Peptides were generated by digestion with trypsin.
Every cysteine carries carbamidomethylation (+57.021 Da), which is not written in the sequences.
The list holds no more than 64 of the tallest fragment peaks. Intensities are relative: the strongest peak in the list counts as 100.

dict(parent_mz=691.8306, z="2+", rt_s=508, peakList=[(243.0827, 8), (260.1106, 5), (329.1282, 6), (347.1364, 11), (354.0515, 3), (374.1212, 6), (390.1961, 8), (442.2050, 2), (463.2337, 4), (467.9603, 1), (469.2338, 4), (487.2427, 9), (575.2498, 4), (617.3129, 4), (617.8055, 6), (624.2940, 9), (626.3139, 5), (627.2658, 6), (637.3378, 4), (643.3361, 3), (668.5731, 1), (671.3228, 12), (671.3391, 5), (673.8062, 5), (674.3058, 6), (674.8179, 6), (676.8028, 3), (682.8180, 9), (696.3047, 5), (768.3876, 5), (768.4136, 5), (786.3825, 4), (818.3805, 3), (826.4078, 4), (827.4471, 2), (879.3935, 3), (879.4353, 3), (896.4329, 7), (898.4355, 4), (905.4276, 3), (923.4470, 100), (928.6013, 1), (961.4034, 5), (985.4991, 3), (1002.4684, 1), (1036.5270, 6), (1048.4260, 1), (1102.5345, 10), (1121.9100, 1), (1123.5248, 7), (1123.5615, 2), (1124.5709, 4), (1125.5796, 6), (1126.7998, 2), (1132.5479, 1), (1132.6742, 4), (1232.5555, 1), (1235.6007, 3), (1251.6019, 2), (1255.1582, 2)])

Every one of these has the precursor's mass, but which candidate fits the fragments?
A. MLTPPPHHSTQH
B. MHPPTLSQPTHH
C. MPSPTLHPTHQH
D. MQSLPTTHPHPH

D
For the b and y ions, the match counts are 3 for A, 2 for B, 2 for C and 12 for D.

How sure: 0.99
Peak assignments: b2-NH3+ at 243.0827; b2+ at 260.1106; b3-H2O+ at 329.1282; b3+ at 347.1364; y3+ at 390.1961; b4-H2O+ at 442.2050; y4+ at 487.2427; y11-H2O++ at 617.3129; y11-NH3++ at 617.8055; y5+ at 624.2940; y11++ at 626.3139; internal PTTHPH at 671.3228; precursor-H2O++ at 682.8180; y7+ at 826.4078; b8-NH3+ at 879.3935; b8+ at 896.4329; y8-H2O+ at 905.4276; y8+ at 923.4470; y9+ at 1036.5270; y10+ at 1123.5615; y11+ at 1251.6019